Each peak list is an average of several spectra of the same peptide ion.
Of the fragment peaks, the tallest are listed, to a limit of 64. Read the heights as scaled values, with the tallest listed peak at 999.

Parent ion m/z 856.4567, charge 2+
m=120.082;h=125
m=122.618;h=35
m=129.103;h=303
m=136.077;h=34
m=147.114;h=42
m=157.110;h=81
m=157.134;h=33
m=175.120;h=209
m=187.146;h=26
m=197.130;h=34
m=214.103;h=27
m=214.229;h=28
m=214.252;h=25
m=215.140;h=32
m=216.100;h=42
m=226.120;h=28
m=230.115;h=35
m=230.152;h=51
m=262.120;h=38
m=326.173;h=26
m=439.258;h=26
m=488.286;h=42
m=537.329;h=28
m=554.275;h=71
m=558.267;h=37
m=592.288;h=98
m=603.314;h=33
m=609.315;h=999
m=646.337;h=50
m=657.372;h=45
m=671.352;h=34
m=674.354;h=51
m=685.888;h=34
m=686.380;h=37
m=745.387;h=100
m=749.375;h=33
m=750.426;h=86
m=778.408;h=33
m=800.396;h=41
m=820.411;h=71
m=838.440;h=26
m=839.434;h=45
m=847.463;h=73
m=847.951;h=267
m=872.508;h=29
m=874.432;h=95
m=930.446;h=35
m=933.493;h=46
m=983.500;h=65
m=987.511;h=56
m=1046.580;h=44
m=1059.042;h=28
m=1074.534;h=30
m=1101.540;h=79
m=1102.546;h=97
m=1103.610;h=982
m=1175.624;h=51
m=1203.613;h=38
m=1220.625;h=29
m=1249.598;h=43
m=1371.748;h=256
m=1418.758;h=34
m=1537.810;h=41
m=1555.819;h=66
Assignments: 609.315 [b(5)] | 1103.610 [y(10)] | 847.951 [parent-NH3^2] | 175.120 [y(1)] | 120.082 [imm. F] | 592.288 [b(5)-NH3] | 157.110 [y(1)-H2O] | 847.463 [parent-H2O^2] | 554.275 [b(10)^2] | 1555.819 [y(14)] | 646.337 [b(12)^2] | 1537.810 [b(14)] | 1203.613 [b(11)-NH3] | 1418.758 [y(13)] | 778.408 [y(14)^2] | 1220.625 [b(11)] | 326.173 [internal LDP]
Best match: RHSLDPAQMALAFVR (0.99)
Modified residues: none
Formula: C75H122N24O20S
Monoisotopic mass: 1710.8988 Da
Backbone bonds with an ion: 7 of 14

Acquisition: Sample origin: Escherichia coli. Which fragmentation method? HCD.